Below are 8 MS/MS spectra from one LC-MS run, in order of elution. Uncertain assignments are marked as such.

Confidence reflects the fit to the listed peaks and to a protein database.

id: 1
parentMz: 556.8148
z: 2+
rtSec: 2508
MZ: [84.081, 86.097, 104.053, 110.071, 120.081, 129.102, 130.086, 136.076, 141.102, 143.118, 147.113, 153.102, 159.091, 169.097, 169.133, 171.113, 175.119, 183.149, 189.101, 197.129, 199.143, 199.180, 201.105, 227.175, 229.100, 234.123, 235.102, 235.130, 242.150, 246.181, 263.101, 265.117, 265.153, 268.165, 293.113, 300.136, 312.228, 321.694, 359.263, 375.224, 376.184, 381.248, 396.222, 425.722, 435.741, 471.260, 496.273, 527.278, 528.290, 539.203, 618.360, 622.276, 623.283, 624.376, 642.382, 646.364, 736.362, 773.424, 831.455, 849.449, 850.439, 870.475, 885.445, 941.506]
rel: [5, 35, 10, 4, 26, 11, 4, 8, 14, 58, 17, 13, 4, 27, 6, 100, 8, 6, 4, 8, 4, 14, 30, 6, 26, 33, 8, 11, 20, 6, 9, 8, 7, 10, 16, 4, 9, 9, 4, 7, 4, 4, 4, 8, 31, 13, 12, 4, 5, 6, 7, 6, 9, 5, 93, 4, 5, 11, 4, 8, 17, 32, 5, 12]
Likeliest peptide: AVAPMPGILDK as its M+1 isotope - high, 99%
Taxon: Psylliodes chrysocephalus
Stretches of unproven order: A1-V2, P6-I8, L9-D10
Fragment assignments:
* 171.113 = b2
* 642.382 = y6
* 143.118 = a2
* 86.097 = imm L/I
* 870.475 = y8
* 435.741 = y8(2+)
* 201.105 = internal PM-CO
* 169.097 = internal AP
* 229.100 = internal PM
* 242.150 = b3
* 147.113 = y1
* 141.102 = internal AP-CO
* 199.180 = internal IL-CO
* 153.102 = b2-H2O
* 471.260 = y9(2+)
* 496.273 = internal PGILD
* 941.506 = y9
* 773.424 = y7
* 129.102 = y1-H2O
* 104.053 = imm M
* 268.165 = internal VAP
* 321.694 = y6(2+)
* 375.224 = y3
* 227.175 = internal IL
* 624.376 = y6-H2O
* 84.081 = imm K-NH3
* 130.086 = y1-NH3
* 381.248 = internal PGIL
* 300.136 = internal APM

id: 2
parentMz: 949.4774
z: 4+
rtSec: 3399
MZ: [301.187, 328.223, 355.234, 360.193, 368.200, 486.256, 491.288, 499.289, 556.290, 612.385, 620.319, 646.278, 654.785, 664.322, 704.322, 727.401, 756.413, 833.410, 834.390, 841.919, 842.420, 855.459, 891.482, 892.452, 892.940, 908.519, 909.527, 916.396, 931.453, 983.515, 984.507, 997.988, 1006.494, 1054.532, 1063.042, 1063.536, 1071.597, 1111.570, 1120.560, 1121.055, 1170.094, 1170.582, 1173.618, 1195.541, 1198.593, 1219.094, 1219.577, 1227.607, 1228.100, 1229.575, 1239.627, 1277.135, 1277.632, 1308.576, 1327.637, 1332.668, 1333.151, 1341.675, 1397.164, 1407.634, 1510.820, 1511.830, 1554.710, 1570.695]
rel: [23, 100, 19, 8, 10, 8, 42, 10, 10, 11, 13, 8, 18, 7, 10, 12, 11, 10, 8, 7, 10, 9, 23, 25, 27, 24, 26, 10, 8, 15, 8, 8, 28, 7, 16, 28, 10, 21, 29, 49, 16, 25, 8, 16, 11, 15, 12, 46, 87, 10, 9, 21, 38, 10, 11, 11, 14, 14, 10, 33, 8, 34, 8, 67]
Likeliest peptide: LQLGSLDQQQQVDVDLDLTQQVESGYPNHNKPGK as its M+3 isotope - high, 98%
Taxon: Psylliodes chrysocephalus
Stretches of unproven order: L1-L3, G4-S5, L6-D7, D17-L18, Q20-V22, P27-K31, P32-K34
Fragment assignments:
* 1228.100 = y22(2+) iso1
* 1121.055 = y20(2+) iso1
* 1227.607 = y22(2+)
* 1277.632 = y23(2+) iso1
* 1120.560 = y20(2+)
* 1063.536 = y19(2+) iso1
* 1006.494 = y18(2+)
* 892.452 = y16(2+)
* 891.482 = y8
* 301.187 = y3
* 1277.135 = y23(2+)
* 1111.570 = b10
* 355.234 = b3
* 1063.042 = y19(2+)
* 1170.094 = y21(2+)
* 983.515 = b9
* 1219.094 = y22-NH3(2+)
* 727.401 = b7
* 1198.593 = y11
* 1327.637 = y12
* 1332.668 = y24-NH3(2+)
* 842.420 = y15(2+) iso1
* 499.289 = b5
* 556.290 = y10(2+)
* 833.410 = y15-NH3(2+)
* 855.459 = b8
* 1239.627 = b11
* 997.988 = y18-NH3(2+)
* 841.919 = y15(2+)
* 664.322 = y12(2+)
* 1054.532 = y9

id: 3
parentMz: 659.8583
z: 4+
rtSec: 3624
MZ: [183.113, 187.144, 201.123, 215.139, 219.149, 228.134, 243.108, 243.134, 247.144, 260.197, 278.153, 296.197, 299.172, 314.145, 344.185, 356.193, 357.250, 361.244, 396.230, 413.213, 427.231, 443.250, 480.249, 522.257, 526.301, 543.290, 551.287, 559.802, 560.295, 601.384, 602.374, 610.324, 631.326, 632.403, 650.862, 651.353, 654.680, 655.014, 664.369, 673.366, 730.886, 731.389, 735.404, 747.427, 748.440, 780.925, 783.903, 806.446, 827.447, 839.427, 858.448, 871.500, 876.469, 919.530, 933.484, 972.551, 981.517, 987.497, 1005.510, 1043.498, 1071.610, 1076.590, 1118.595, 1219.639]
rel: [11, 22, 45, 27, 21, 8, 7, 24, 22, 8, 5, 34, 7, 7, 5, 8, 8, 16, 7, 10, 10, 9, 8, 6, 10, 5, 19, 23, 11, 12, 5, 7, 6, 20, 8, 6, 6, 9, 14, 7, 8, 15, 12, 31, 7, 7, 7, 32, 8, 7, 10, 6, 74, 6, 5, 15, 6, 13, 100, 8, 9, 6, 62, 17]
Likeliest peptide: INQAVFPGLQGGPHNNAIAAIATTMK as its M+2 isotope - medium, 80%
Fragment assignments:
* 806.446 = y8
* 551.287 = y5
* 972.551 = y10-H2O
* 664.369 = y6
* 735.404 = y7
* 427.231 = b4
* 526.301 = b5
* 413.213 = internal NQAV
* 655.014 = y20(3+) iso1
* 480.249 = y4
* 356.193 = b3
* 228.134 = b2
* 827.447 = b8
* 783.903 = y16(2+)
* 243.108 = internal QGG
* 314.145 = internal NQA
* 299.172 = internal QAV
* 839.427 = y17-NH3(2+)
* 673.366 = b6
* 654.680 = y20(3+)
* 981.517 = y20(2+)
* 919.530 = y9
* 278.153 = y2

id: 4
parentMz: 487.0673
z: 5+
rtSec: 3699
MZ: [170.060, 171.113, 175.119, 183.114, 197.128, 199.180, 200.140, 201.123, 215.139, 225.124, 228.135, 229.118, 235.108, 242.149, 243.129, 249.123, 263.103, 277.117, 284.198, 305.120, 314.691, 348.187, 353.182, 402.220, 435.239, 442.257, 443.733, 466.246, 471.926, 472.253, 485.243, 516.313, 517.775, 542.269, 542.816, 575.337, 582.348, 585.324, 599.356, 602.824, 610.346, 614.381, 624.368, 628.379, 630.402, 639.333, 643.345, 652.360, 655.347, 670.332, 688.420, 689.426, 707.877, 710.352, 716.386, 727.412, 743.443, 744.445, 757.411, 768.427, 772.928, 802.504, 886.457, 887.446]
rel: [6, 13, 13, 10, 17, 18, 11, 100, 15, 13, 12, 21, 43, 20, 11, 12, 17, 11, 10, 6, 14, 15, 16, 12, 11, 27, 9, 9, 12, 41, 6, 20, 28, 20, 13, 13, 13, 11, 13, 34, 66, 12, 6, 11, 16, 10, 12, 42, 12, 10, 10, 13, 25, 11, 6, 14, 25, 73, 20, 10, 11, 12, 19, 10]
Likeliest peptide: WRVPAFELQVGLHELLGHGSGK as its M+1 isotope - high, 99%
Taxon: Psylliodes chrysocephalus
Stretches of unproven order: W1-V3, P4-A5, G11-L12, H13-E14, G19-K22
Fragment assignments:
* 610.346 = b5
* 652.360 = y13(2+)
* 602.824 = y12(2+)
* 517.775 = y10(2+)
* 442.257 = b3
* 707.877 = y14-NH3(2+)
* 757.411 = b6
* 542.269 = y6
* 886.457 = b7
* 348.187 = y4
* 582.348 = a5
* 655.347 = y7
* 643.345 = y13-H2O(2+)
* 402.220 = y12(3+)
* 772.928 = y15(2+)
* 435.239 = y13(3+)
* 243.129 = y5(2+)
* 768.427 = y8
* 284.198 = internal LLG
* 443.733 = b7(2+)
* 716.386 = y14(2+)
* 485.243 = y5

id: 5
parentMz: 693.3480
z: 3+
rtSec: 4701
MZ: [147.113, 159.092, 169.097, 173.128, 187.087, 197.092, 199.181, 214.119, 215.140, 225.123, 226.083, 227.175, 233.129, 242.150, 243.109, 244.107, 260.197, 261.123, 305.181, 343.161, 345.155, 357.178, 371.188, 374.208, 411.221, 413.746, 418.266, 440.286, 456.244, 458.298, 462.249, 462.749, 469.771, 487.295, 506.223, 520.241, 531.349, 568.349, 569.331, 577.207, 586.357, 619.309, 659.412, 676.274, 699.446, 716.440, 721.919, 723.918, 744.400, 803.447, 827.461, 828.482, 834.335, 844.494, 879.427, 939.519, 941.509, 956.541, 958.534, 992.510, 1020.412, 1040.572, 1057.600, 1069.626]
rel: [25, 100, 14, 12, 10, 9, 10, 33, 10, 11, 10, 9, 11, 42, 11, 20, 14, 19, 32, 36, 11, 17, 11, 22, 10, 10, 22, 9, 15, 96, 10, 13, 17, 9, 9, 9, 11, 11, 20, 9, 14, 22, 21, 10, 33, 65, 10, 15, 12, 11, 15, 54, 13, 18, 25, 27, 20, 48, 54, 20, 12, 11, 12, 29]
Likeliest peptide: MGWSDVTGWVNQGGALLGTK as its M+1 isotope - high, 99%
Taxon: Psylliodes chrysocephalus
Stretches of unproven order: M1-D5, T7-G8, G14-A15, G18-T19
Fragment assignments:
* 159.092 = imm W
* 716.440 = y8
* 958.534 = y10
* 242.150 = internal GAL
* 305.181 = y3
* 147.113 = y1
* 418.266 = y4
* 659.412 = y7
* 941.509 = y10-NH3
* 844.494 = y9
* 827.461 = y9-NH3
* 834.335 = b8
* 1057.600 = y11
* 1020.412 = b9
* 531.349 = y5
* 345.155 = internal TGW
* 1040.572 = y11-NH3
* 243.109 = internal QGG
* 413.746 = y9-H2O(2+)
* 676.274 = b6
* 577.207 = b5

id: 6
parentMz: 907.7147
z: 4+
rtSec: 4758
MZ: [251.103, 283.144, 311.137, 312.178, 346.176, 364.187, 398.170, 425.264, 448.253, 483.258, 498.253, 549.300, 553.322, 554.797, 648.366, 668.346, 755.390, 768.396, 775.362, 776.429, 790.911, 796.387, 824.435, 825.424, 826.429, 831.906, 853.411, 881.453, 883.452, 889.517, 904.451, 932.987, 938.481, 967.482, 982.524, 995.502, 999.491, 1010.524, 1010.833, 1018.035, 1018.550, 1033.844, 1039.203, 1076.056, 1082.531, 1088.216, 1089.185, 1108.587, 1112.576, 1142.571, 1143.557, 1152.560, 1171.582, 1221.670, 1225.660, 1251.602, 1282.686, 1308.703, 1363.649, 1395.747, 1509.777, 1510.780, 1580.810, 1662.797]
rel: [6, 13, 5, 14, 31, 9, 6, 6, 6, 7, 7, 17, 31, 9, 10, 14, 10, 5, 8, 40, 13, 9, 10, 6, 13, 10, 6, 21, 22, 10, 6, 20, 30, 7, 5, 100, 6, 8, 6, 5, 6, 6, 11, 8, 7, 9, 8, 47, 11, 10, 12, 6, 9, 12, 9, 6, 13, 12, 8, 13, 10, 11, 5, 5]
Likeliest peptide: ISYFSGDITHLEIDAVVNAANSSLLGGGGVDGAIHR as its M+2 isotope - high, 99%
Taxon: Psylliodes chrysocephalus
Stretches of unproven order: S5-E12, I13-D14, G29-V30, G32-A33, H35-R36
Fragment assignments:
* 995.502 = y11
* 1108.587 = y12
* 553.322 = y5
* 346.176 = b3-H2O
* 938.481 = y10
* 883.452 = y19(2+)
* 881.453 = y9
* 932.987 = y20(2+)
* 668.346 = y6
* 312.178 = y2
* 790.911 = y17(2+)
* 1395.747 = y15
* 283.144 = internal YF-CO
* 826.429 = y18(2+)
* 1308.703 = y14
* 1221.670 = y13
* 1039.203 = y32(3+)
* 1510.780 = y16 iso1
* 831.906 = b15(2+)
* 824.435 = y8
* 755.390 = y16(2+)
* 1142.571 = y34(3+)
* 1509.777 = y16
* 1088.216 = y33(3+)
* 796.387 = b14(2+)
* 1171.582 = y35(3+)
* 364.187 = b3
* 554.797 = y12(2+)
* 1363.649 = b12
* 498.253 = y11(2+)
* 425.264 = y3
* 251.103 = internal SY
* 398.170 = internal SYF
* 982.524 = y21(2+)
* 311.137 = internal YF
* 1018.035 = y22(2+)
* 1580.810 = y17
* 1662.797 = b15

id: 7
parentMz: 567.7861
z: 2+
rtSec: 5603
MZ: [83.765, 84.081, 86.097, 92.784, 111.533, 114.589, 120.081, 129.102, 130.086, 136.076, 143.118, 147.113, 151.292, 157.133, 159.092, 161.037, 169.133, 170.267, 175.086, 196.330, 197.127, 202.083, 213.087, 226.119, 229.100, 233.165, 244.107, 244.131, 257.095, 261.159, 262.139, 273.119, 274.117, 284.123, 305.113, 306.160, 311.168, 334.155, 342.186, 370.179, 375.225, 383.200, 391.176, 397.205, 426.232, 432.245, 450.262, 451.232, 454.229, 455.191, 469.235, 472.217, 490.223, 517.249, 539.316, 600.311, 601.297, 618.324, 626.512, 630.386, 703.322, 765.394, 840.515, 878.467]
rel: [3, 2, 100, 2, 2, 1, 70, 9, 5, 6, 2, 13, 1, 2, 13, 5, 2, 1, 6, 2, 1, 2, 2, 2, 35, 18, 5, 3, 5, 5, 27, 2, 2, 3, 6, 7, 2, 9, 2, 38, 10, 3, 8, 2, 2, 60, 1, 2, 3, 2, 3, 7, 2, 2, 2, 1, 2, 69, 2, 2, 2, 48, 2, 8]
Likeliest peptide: C[Pyro-carbamidomethyl]ILFWGLDK - medium, 75%
Fragment assignments:
* 86.097 = imm L/I
* 120.081 = imm F
* 618.324 = y5
* 432.245 = y4
* 765.394 = y6
* 370.179 = b3
* 229.100 = a2
* 262.139 = y2
* 233.165 = internal LF-CO
* 159.092 = imm W
* 147.113 = y1
* 375.225 = y3
* 334.155 = internal FW
* 129.102 = y1-H2O
* 878.467 = y7
* 391.176 = internal FWG
* 472.217 = internal WGLD
* 306.160 = internal FW-CO
* 257.095 = b2
* 130.086 = y1-NH3
* 244.107 = internal WG
* 261.159 = internal LF
* 383.200 = y6(2+)
* 244.131 = y2-H2O
* 84.081 = imm K-NH3
* 517.249 = b4
* 703.322 = b5
* 601.297 = y5-NH3
* 342.186 = a3
* 600.311 = y5-H2O

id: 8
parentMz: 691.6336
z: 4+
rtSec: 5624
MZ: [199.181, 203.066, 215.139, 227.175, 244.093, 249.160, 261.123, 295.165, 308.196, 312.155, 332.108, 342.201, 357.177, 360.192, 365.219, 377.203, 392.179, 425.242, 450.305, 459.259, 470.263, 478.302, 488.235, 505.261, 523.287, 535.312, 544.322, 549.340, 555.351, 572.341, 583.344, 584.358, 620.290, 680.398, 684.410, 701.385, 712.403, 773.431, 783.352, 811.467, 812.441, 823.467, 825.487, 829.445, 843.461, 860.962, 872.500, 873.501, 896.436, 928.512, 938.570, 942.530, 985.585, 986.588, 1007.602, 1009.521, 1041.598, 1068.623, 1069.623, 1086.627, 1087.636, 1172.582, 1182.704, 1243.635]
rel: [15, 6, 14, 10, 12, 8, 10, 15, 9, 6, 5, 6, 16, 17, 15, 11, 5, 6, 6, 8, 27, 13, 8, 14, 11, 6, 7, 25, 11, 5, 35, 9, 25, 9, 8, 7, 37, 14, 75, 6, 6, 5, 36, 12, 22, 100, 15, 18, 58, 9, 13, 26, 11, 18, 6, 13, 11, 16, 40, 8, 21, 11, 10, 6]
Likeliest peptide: ILDQIPYVVPPLGLAYIIYDQTEK as its M+2 isotope - high, 99%
Taxon: Psylliodes chrysocephalus
Stretches of unproven order: P11-A15, T22-K24
Fragment assignments:
* 860.962 = y15(2+)
* 783.352 = y6
* 896.436 = y7
* 583.344 = b5
* 470.263 = b4
* 942.530 = b8
* 549.340 = internal PPLGLA
* 620.290 = y5
* 843.461 = b7
* 360.192 = internal PYV
* 357.177 = internal LDQ
* 199.181 = a2
* 365.219 = internal PPLG
* 505.261 = y4
* 1009.521 = y8
* 478.302 = internal PPLGL
* 244.093 = internal DQ
* 377.203 = y3
* 555.351 = a5
* 1041.598 = b9
* 1172.582 = y9
* 227.175 = b2
* 261.123 = internal PY
* 308.196 = internal PPL
* 680.398 = b6
* 459.259 = internal PYVV
* 488.235 = y4-NH3
* 812.441 = y14(2+)
* 342.201 = b3
* 392.179 = y6(2+)

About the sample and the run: The sample is from Psylliodes chrysocephalus. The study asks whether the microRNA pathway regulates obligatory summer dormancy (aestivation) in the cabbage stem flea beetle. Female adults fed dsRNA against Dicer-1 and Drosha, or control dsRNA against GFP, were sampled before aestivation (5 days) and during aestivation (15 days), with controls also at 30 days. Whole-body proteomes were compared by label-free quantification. For digestion, trypsin was used. Spectra from Q Exactive, fragmentation method HCD.